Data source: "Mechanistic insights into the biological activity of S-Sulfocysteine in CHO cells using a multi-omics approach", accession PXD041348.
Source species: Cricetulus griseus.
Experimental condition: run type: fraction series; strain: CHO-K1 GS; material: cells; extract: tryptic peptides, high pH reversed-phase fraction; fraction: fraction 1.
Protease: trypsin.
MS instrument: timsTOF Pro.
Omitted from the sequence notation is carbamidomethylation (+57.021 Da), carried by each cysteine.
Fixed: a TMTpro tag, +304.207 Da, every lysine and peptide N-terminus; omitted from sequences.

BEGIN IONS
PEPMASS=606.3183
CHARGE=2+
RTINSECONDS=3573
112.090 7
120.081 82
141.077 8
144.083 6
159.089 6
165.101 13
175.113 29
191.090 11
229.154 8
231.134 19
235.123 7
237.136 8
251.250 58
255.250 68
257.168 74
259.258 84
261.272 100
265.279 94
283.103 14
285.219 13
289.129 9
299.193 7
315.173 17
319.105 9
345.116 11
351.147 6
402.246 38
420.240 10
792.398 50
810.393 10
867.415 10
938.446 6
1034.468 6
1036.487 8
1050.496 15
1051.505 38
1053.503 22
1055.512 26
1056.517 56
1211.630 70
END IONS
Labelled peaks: 120.081 is imm F, 402.246 is y4, 420.240 is b1, 792.398 is y7, 810.393 is b4, 867.415 is b5, 938.446 is b6, 1211.630 is prec
Leading candidate: DFQDGAVR
Est. probability: 0.98
Mods: only the fixed ones | Error: -3.8 ppm | Matched intensity: 24% | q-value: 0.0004 | Residues the ladder does not order: F2-D4, V7-R8